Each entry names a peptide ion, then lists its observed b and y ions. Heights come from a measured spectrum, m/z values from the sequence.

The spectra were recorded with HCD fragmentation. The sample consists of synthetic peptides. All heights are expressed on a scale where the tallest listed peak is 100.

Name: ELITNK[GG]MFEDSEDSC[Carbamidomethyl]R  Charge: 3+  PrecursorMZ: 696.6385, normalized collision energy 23
175.1190 4 y1
243.1339 33 b2
333.6292 2 y5 2+
335.1496 3 y2
356.2180 10 b3
377.1452 7 y6 2+
422.1816 12 y3
434.6587 5 y7 2+
457.2657 5 b4
499.1800 8 y8 2+
537.2086 34 y4
546.2813 3 b8 2+
571.3086 6 b5
572.7142 17 y9 2+
610.8026 3 b9 2+
638.2344 9 y10 2+
666.2512 23 y5
753.2832 31 y6
759.3034 22 y11 2+
816.3249 33 y12 2+
866.8487 100 y13 2+
868.3101 41 y7
923.3907 60 y14 2+
944.4870 6 b7
997.3527 30 y8
1144.4211 15 y9
1220.5980 13 b9
1275.4617 5 y10

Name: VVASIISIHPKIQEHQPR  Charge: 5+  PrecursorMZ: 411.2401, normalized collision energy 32
175.1190 20 y1
199.1441 31 b2
269.1483 5 y4 2+
270.1812 15 b3
272.1717 21 y2
357.2133 11 b4
378.2122 6 y9 3+
397.6988 2 y6 2+
400.2303 13 y3
423.8985 47 y10 3+
454.2408 7 y7 2+
461.5932 4 y11 3+
470.2973 3 b5
490.6039 35 y12 3+
518.2883 14 y8 2+
528.2986 18 y13 3+
537.2892 19 y4
566.8147 100 y9 2+
635.3442 20 y10 2+
666.3318 8 y5
691.8862 3 y11 2+
735.4022 17 y12 2+
791.9443 8 y13 2+
794.3904 13 y6
907.4744 16 y7
1035.5695 5 y8
1132.6222 14 y9

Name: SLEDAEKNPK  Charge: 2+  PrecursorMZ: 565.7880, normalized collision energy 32
147.1128 9 y1
201.1234 92 b2
244.1656 43 y2
330.1660 12 b3
343.6952 4 y6 2+
358.2085 23 y3
401.2087 8 y7 2+
444.2089 6 b8 2+
445.1929 6 b4
465.7300 52 y8 2+
486.3035 21 y4
516.2300 6 b5
522.2720 23 y9 2+
615.3461 19 y5
645.2726 7 b6
686.3832 31 y6
773.3676 3 b7
801.4101 65 y7
887.4105 24 b8
930.4527 100 y8

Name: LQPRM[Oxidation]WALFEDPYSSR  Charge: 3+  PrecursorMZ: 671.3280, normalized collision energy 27
175.1190 9 y1
242.1499 41 b2
262.1510 3 y2
305.1532 21 y5 2+
349.1830 5 y3
362.6667 4 y6 2+
414.7129 2 b6 2+
450.2314 24 b7 2+
500.7222 6 y8 2+
506.7735 13 b8 2+
512.2463 6 y4
557.2642 3 y9 2+
580.3077 6 b9 2+
609.2991 100 y5
642.3392 2 b5
702.3425 3 b11 2+
724.3260 33 y6
828.4185 3 b6
853.3687 32 y7
885.9171 98 y14 2+
899.4556 21 b7
1000.4371 30 y8
1012.5397 19 b8
1113.5211 16 y9
1159.6082 4 b9
1403.6776 3 b11

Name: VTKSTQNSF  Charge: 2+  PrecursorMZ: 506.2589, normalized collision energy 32
166.0863 100 y1
201.1234 39 b2
253.1183 80 y2
329.2183 6 b3
367.1612 10 y3
380.2034 8 b7 2+
416.2504 10 b4
645.3566 28 b6
759.3995 30 b7
811.3945 72 y7
846.4316 12 b8
912.4421 56 y8